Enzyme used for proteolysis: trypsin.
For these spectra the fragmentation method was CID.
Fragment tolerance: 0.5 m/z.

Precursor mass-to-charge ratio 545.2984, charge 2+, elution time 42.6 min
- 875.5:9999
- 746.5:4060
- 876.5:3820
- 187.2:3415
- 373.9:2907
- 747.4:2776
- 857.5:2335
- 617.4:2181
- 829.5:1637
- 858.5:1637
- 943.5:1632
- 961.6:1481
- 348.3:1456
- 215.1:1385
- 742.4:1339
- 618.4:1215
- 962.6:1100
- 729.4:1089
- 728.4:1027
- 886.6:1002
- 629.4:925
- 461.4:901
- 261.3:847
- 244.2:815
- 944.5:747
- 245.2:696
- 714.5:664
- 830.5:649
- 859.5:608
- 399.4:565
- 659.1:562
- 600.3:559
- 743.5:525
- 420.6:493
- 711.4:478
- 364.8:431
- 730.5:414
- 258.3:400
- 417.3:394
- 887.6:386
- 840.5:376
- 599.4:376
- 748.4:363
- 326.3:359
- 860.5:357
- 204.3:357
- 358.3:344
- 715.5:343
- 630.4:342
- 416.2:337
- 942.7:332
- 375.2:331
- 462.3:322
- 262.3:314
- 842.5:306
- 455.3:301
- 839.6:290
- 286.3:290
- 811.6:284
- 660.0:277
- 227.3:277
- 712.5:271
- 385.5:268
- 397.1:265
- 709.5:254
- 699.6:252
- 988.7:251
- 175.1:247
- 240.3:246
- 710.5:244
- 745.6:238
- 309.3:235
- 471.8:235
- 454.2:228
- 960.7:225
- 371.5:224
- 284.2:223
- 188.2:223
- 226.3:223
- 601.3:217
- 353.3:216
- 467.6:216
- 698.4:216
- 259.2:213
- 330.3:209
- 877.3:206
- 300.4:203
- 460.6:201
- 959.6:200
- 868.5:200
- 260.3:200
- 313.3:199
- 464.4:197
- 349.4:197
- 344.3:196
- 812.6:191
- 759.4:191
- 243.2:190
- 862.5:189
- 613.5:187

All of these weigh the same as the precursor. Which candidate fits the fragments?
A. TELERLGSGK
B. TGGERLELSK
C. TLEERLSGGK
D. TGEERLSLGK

C - TLEERLSGGK.

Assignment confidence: almost certain, 99%
Identified fragments: 187.2 [a2+], 204.3 [y2+], 215.1 [b2+], 243.2 [y3-H2O+], 244.2 [y3-NH3+], 261.3 [y3+], 326.3 [b3-H2O+], 330.3 [y4-H2O+], 348.3 [y4+], 373.9 [y7++], 455.3 [b4-H2O+], 461.4 [y5+], 462.3 [y5+ isotope], 599.4 [y6-H2O+], 617.4 [y6+], 629.4 [b5+], 630.4 [b5+ isotope], 728.4 [y7-H2O+], 729.4 [y7-NH3+], 730.5 [y7-NH3+ isotope], 742.4 [b6+], 743.5 [b6+ isotope], 746.5 [y7+], 829.5 [b7+], 830.5 [b7+ isotope], 857.5 [y8-H2O+], 858.5 [y8-H2O+ isotope], 868.5 [b8-H2O+], 875.5 [y8+], 876.5 [y8+ isotope], 886.6 [b8+], 887.6 [b8+ isotope], 943.5 [b9+], 944.5 [b9+ isotope], 988.7 [y9+]